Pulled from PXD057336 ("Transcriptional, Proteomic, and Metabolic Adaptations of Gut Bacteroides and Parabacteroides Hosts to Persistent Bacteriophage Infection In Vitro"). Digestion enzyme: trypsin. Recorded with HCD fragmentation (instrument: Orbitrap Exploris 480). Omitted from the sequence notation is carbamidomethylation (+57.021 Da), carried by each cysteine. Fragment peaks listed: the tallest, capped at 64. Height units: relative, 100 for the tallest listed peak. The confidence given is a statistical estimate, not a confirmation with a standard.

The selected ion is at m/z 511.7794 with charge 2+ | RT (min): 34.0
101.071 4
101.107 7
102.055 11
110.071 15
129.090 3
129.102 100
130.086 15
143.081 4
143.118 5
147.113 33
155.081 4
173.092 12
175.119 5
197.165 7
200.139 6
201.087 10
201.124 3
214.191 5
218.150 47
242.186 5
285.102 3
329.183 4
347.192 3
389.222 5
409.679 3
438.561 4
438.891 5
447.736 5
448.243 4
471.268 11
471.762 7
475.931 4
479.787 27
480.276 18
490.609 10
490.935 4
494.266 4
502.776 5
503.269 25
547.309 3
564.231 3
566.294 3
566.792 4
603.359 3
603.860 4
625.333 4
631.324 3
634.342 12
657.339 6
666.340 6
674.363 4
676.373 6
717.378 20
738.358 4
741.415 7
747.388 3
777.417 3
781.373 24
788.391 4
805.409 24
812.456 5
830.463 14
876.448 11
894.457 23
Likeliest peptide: KIM[+15.9949]SSLEAK 0.99
Modified residues: oxidation on M3
Chemical formula: C43H79N11O15S
Theoretical neutral mass: 1021.5478 Da
Cleavages seen: 7 of 8
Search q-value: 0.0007
Measured neutral mass: 1021.544 Da
Stretches of unproven order: S5-L6
Assigned peaks: 101.11 a1, 102.06 E immonium, 129.10 y1-H2O, 130.09 y1-NH3, 147.11 y1, 173.09 internal-EA-CO, 200.14 y2-H2O, 201.09 internal-EA, 201.12 y2-NH3, 214.19 a2, 218.15 y2, 242.19 b2, 329.18 y3-H2O, 347.19 y3, 389.22 b3, 447.74 y8++, 502.78 precursor-H2O++, 503.27 precursor-NH3++, 547.31 y5, 634.34 y6, 676.37 b6, 717.38 y7-CH4SO, 741.42 b7-CH4SO, 777.42 a7, 781.37 y7, 788.39 b7-NH3, 805.41 b7, 830.46 y8-CH4SO, 876.45 b8, 894.46 y8